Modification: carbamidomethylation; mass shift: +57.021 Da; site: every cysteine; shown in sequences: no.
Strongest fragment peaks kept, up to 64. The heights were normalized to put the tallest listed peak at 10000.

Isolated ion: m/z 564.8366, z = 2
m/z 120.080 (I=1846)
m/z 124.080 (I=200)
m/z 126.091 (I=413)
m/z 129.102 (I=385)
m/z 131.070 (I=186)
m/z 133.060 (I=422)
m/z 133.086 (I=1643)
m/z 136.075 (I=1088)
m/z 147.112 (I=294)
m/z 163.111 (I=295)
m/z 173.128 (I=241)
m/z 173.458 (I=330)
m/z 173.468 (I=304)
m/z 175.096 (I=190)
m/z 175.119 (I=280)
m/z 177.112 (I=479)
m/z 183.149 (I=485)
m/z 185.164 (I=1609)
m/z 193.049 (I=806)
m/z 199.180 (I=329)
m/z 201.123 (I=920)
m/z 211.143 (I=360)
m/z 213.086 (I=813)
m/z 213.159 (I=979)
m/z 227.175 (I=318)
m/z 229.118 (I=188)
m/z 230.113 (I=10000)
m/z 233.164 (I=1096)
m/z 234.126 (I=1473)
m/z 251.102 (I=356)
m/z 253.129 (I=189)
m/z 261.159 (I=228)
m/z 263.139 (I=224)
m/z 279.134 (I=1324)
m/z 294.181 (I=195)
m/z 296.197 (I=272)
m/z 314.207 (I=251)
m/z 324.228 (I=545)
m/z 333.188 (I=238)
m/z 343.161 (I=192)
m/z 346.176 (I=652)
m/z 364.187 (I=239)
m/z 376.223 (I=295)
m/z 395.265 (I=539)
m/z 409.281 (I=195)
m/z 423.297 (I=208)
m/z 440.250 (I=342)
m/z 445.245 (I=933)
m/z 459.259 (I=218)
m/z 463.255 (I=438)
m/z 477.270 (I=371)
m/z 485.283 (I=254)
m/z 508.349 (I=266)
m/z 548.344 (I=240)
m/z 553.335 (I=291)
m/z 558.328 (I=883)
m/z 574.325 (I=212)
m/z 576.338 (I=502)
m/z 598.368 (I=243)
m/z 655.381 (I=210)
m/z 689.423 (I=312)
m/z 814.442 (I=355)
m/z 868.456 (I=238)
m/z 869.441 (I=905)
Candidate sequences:
1. LVYSILPIPN (confidence 50%)
2. LVYSLLPIPN (confidence 50%)
These differ only by I and L, which have the same mass.
Labelled peaks for the first candidate:
m/z 120.080 (I=1846) none
m/z 124.080 (I=200) none
m/z 126.091 (I=413) none
m/z 129.102 (I=385) none
m/z 131.070 (I=186) none
m/z 133.060 (I=422) y1
m/z 133.086 (I=1643) none
m/z 136.075 (I=1088) imm Y
m/z 147.112 (I=294) none
m/z 163.111 (I=295) none
m/z 173.128 (I=241) int SI-CO
m/z 173.458 (I=330) none
m/z 173.468 (I=304) none
m/z 175.096 (I=190) none
m/z 175.119 (I=280) none
m/z 177.112 (I=479) none
m/z 183.149 (I=485) int LP-CO
m/z 185.164 (I=1609) a2
m/z 193.049 (I=806) none
m/z 199.180 (I=329) int IL-CO
m/z 201.123 (I=920) int SI
m/z 211.143 (I=360) int LP
m/z 213.086 (I=813) y2-NH3
m/z 213.159 (I=979) b2
m/z 227.175 (I=318) int IL
m/z 229.118 (I=188) none
m/z 230.113 (I=10000) y2
m/z 233.164 (I=1096) none
m/z 234.126 (I=1473) none
m/z 251.102 (I=356) int YS
m/z 253.129 (I=189) none
m/z 261.159 (I=228) none
m/z 263.139 (I=224) int VY
m/z 279.134 (I=1324) none
m/z 294.181 (I=195) none
m/z 296.197 (I=272) int SIL-H2O
m/z 314.207 (I=251) int SIL
m/z 324.228 (I=545) int ILP
m/z 333.188 (I=238) none
m/z 343.161 (I=192) none
m/z 346.176 (I=652) int YSI-H2O
m/z 364.187 (I=239) int YSI
m/z 376.223 (I=295) b3
m/z 395.265 (I=539) none
m/z 409.281 (I=195) none
m/z 423.297 (I=208) none
m/z 440.250 (I=342) y4
m/z 445.245 (I=933) b4-H2O
m/z 459.259 (I=218) none
m/z 463.255 (I=438) b4
m/z 477.270 (I=371) int YSIL
m/z 485.283 (I=254) none
m/z 508.349 (I=266) none
m/z 548.344 (I=240) a5
m/z 553.335 (I=291) y5
m/z 558.328 (I=883) b5-H2O
m/z 574.325 (I=212) none
m/z 576.338 (I=502) b5
m/z 598.368 (I=243) none
m/z 655.381 (I=210) none
m/z 689.423 (I=312) b6
m/z 814.442 (I=355) none
m/z 868.456 (I=238) none
m/z 869.441 (I=905) none

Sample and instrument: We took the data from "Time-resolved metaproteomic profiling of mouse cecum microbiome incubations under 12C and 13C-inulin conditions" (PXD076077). Cleaved with trypsin. Peptides were fragmented with HCD and the spectra were recorded on Orbitrap Fusion.